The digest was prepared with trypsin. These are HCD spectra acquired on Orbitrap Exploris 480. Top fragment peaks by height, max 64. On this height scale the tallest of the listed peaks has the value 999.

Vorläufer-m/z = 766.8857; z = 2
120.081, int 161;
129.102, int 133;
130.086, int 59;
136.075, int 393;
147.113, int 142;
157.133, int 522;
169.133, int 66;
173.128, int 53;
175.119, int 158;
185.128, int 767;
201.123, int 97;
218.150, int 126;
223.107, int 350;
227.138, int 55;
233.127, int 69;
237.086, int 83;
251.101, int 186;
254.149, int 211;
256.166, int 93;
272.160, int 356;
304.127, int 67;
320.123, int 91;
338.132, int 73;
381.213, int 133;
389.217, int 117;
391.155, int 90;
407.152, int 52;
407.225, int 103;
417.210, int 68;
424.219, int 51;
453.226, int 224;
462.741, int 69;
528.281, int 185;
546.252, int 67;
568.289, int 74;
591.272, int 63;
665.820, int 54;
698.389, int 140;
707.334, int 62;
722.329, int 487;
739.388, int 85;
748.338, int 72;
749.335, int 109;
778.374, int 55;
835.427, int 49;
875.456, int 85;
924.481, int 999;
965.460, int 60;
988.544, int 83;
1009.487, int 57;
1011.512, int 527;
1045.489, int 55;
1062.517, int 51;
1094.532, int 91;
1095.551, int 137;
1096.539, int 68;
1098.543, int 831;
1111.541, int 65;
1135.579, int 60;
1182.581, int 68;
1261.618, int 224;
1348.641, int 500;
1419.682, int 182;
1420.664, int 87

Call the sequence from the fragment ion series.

Precursor m/z = 766.8857, charge = 2+, neutral mass = 1531.757 Da.

y ions read from the C-terminal end; the starting point is water plus a proton (19.018):
y1 147.113: +128.095 = K
y2 218.150: +71.037 = A
y3 381.213: +163.063 = Y
y4 528.281: +147.068 = F
y6 698.389: +170.108 = a gap that fits A + V, or G + L/I (order open)
y8 924.481: +226.092 = a gap that fits E + P (order open)
y9 1011.512: +87.031 = S
y10 1098.543: +87.031 = S
y11 1261.618: +163.075 = Y
y12 1348.641: +87.023 = S
y13 1419.682: +71.041 = A
MH+ exceeds the last y ion by 113.08, corresponding to L/I

b ions: N-terminus first, starting mass one proton (1.007):
b2 185.128: +184.121 = a gap that fits A + L/I (order open)
b3 272.160: +87.032 = S

Reading, N- to C-terminus: LASYSS<226.092><170.108>FYAK (unresolved stretches are given as masses). L stands for leucine or isoleucine, which have the same mass.

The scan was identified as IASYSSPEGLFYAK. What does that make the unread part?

226.092: PE, 226.095 by calculation
170.108: GL, 170.106 by calculation
The whole peptide comes to 1531.756 Da, against 1531.757 measured.

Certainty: 99%
Ions assigned: 120.08 imm. F, 129.10 y1-H2O+, 130.09 y1-NH3+, 136.08 imm. Y, 147.11 y1+, 157.13 a2+, 185.13 b2+, 201.12 y2-NH3+, 218.15 y2+, 223.11 internal SY-CO, 251.10 internal SY, 254.15 b3-H2O+, 272.16 b3+, 320.12 internal SYS-H2O, 338.13 internal SYS, 381.21 y3+, 417.21 b4-H2O+, 424.22 internal LFY, 462.74 y8++, 528.28 y4+, 591.27 b6-H2O+, 665.82 y12-H2O++, 698.39 y6+, 707.33 internal PEGLFY, 924.48 y8+, 1011.51 y9+, 1098.54 y10+, 1261.62 y11+, 1348.64 y12+, 1419.68 y13+